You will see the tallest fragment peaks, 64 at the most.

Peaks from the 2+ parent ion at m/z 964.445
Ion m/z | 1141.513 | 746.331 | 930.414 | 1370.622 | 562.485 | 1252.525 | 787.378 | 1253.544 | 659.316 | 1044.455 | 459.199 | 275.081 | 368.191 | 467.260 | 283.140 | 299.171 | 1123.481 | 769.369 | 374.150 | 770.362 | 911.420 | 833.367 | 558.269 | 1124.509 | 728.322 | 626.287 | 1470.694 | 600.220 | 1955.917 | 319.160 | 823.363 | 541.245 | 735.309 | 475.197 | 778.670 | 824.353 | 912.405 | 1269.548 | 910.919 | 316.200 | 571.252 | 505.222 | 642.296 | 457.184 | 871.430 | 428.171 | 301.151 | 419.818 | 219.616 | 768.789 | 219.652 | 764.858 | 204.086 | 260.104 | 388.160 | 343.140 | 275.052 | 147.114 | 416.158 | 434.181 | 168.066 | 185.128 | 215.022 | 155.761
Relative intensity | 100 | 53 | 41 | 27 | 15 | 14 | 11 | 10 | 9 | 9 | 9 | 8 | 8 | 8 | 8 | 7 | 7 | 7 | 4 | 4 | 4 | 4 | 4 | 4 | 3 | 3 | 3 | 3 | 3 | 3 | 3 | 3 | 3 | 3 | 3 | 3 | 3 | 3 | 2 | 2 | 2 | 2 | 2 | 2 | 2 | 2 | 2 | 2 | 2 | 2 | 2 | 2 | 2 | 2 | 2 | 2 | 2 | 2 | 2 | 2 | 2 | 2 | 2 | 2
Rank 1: ALNC(+57.02)VTQPNPSPGSADGDK (confidence 99%)
PTMs: carbamidomethylation on C4
Backbone bonds with an ion: 14 of 18
Protein match: Sterol regulatory element-binding protein 1 (SREBF1, P36956)
Residues: 813-831
Neutral mass: 1926.875 Da
Residues whose order the peaks leave open: A1-L2, P12-S14, G17-D18
Peak labels:
* 1141.513 = y12
* 746.331 = y8
* 930.414 = y10
* 1370.622 = y14
* 1252.525 = y13-NH3
* 787.378 = b7
* 659.316 = b6
* 1044.455 = y11
* 459.199 = b4
* 275.081 = int. NC(+57.02)
* 299.171 = b3
* 1123.481 = y12-H2O
* 769.369 = b7-H2O
* 374.150 = int. NC(+57.02)V
* 770.362 = b7-NH3
* 833.367 = y9
* 558.269 = b5
* 728.322 = y8-H2O
* 626.287 = y13-H2O^2+
* 319.160 = y3
* 541.245 = b5-NH3
* 475.197 = int. NC(+57.02)VT
* 912.405 = y10-H2O
* 1269.548 = y13
* 571.252 = y12^2+
* 505.222 = y5
* 642.296 = b6-NH3
* 301.151 = y3-H2O
* 260.104 = int. C(+57.02)V
* 147.114 = y1
* 434.181 = y4
* 185.128 = b2

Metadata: In terms of species, the sample is from Homo sapiens. Recorded for this sample: strain: NB4; material: cells; medium: RPMI-1640; method: label-free nanoLC-MS/MS, Q Exactive, Top10 HCD. Digestion protease: trypsin. Precursor fragmentation: HCD.